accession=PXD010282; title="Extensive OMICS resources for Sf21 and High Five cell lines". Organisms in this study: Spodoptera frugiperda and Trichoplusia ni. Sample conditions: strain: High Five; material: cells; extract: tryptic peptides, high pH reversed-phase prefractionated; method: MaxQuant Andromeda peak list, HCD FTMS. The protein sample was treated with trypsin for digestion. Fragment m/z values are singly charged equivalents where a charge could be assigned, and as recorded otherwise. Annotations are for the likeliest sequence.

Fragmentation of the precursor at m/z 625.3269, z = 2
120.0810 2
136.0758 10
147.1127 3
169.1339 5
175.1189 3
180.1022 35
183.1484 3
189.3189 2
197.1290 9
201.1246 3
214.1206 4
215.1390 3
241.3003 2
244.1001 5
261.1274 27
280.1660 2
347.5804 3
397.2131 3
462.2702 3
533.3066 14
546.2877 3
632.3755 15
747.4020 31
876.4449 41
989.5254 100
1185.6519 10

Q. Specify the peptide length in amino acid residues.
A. 11 amino acid residues.

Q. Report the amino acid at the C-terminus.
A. Arginine, R.

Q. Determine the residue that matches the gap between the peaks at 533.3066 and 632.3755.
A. Observed 99.0689, residue mass 99.0684, matched to valine (V).

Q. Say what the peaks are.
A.
y(1)	175.1189
y(4)	462.2702
y(5)	533.3066
y(6)	632.3755
y(7)	747.4020
y(8)	876.4449
y(9)	989.5254
b(2)	261.1274
b(2)-64	197.1290
int. SL	201.1246

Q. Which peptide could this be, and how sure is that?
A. LM[Oxidation]LEDVASSLR
Assignment confidence: 99%

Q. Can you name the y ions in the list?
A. y1, y4, y5, y6, y7, y8 and y9.

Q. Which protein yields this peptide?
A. Protein fem-1 homolog B (LOC113502837, A0A7E5WI50, Trichoplusia ni), residues 5 to 15.

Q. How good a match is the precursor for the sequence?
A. The expected m/z is 625.3265, making the error +0.7 ppm.